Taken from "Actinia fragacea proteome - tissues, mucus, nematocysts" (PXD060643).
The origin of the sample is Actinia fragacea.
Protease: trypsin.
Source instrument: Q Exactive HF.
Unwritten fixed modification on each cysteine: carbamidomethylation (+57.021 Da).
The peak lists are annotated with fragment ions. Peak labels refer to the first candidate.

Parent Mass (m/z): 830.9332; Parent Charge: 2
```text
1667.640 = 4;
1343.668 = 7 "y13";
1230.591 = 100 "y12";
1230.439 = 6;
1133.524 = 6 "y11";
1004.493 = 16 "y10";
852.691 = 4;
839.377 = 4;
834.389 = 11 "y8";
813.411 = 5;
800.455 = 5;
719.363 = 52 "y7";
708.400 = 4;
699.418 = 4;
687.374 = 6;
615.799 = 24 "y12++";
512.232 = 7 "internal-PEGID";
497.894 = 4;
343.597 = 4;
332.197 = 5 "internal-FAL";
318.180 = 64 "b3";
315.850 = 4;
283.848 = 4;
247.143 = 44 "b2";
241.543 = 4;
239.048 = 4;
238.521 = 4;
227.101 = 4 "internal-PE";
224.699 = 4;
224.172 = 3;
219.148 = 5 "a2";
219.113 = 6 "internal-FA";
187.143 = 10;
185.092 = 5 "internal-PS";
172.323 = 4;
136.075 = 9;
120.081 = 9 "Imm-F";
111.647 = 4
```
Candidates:
  VFALPEGIDPSSVSSR, probability 0.90
PTMs: none; Calculated monoisotopic mass: 1659.8468 Da; Precursor mass error: +3.0 ppm; Cleavages seen: 7 of 15; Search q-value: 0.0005; Order not shown by the fragments: V1-F2, G7-I8, P10-R16